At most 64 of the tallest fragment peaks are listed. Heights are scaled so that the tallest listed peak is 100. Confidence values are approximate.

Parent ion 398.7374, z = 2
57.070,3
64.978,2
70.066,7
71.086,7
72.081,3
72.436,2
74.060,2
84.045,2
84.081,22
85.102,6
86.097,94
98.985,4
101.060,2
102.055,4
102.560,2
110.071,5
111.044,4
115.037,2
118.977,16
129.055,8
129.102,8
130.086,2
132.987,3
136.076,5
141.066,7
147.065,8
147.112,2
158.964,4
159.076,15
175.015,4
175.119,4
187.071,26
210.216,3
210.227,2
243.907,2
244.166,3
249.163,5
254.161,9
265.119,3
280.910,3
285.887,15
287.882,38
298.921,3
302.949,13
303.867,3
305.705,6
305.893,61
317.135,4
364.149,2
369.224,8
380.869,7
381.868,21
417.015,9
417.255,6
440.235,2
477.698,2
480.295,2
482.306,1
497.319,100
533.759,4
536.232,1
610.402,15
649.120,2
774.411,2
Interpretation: GEIPRPK
Match confidence: 85%
Next best: something else, probability 15%
Modified residues: none
Monoisotopic mass: 795.4603 Da
Mass error: -0.1 ppm
Matched intensity: 50%
Bonds covered: 4 of 6
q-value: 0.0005
Protein match: Nitrogen regulatory protein P-II (NVIE_014550, A0A060HQ70)
Organism: Nitrososphaera viennensis
Measured neutral mass: 795.460 Da
Order not shown by the fragments: G1-E2, P4-R5
Fragment matches: 70.07 = imm(P) | 84.05 = imm(E-H2O) | 84.08 = imm(K-NH3) | 86.10 = imm(L/I) | 102.06 = imm(E) | 129.10 = y1-H2O | 130.09 = y1-NH3 | 147.11 = y1 | 159.08 = a2 | 187.07 = b2 | 244.17 = y2 | 249.16 = y4^2 | 254.16 = internal-PR | 305.71 = y5^2 | 480.30 = y4-NH3 | 497.32 = y4 | 610.40 = y5

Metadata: The sample analysed here came from Nitrososphaera viennensis EN76. Digestion was done with trypsin. MS used: Q Exactive HF. Processing: isotope clusters collapsed and converted to charge 1; other peaks left as measured.